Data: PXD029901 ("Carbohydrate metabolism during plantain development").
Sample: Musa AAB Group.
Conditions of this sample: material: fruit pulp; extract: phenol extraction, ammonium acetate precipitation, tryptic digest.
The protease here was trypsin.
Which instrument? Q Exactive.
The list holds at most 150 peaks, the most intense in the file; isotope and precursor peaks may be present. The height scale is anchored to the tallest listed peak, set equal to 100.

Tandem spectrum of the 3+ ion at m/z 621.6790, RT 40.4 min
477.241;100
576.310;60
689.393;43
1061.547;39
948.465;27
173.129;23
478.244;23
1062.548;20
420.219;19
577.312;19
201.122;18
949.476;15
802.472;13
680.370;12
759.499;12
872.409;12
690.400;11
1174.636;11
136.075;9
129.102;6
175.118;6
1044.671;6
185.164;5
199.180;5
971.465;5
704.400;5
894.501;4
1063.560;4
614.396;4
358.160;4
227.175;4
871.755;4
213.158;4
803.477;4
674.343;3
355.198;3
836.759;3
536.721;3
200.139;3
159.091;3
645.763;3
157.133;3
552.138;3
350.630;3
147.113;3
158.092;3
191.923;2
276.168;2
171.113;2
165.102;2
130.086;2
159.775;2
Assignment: LSFKDIDEIILVGGSTR, 99%
Elemental formula: C83H139N21O27 | Calculated mass: 1862.0149 Da | Matched intensity: 81% | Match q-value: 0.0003 | Measured neutral mass: 1862.015 Da | Order not shown by the fragments: L1-S2, F3-I6, D7-E8, G14-S15
Marked peaks:
y1-NH3+ 158.09
a2+ 173.13
y1+ 175.12
internal LV-CO 185.16
internal II-CO 199.18
b2+ 201.12
internal LV 213.16
internal II 227.18
y2+ 276.17
internal IDE 358.16
y4+ 420.22
y5+ 477.24
y5+ isotope 478.24
y6+ 576.31
y6+ isotope 577.31
y7+ 689.39
y7+ isotope 690.40
b6+ 704.40
y8+ 802.47
y8+ isotope 803.48
b8+ 948.47
b8+ isotope 949.48
b9+ 1061.55
b9+ isotope 1062.55
b9+ 2nd isotope 1063.56
b10+ 1174.64